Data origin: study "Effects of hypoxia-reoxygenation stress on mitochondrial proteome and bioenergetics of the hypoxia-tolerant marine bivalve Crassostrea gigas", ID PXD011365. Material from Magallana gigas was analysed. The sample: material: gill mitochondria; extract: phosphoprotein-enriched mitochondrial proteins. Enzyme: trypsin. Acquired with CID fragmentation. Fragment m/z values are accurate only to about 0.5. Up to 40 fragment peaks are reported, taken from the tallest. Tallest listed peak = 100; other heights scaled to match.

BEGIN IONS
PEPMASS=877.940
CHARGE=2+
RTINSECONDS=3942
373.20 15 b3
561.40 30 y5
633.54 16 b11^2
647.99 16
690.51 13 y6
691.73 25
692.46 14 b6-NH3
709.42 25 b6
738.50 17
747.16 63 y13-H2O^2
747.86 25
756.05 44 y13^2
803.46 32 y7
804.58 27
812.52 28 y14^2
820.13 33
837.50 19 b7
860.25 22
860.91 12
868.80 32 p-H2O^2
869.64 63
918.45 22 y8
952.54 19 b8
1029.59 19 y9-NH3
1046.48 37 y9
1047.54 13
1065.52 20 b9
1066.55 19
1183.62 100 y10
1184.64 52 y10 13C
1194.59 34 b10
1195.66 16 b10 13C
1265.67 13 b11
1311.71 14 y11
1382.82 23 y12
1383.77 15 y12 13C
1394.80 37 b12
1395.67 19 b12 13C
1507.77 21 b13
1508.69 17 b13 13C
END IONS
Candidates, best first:
- MLQAQHQDLEAELTK	99%
Chemical formula: C74H123N21O26S
Calculated monoisotopic mass: 1753.8669 Da
Matched intensity: 75%
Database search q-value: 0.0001
Order not fixed by the main ion series: T14-K15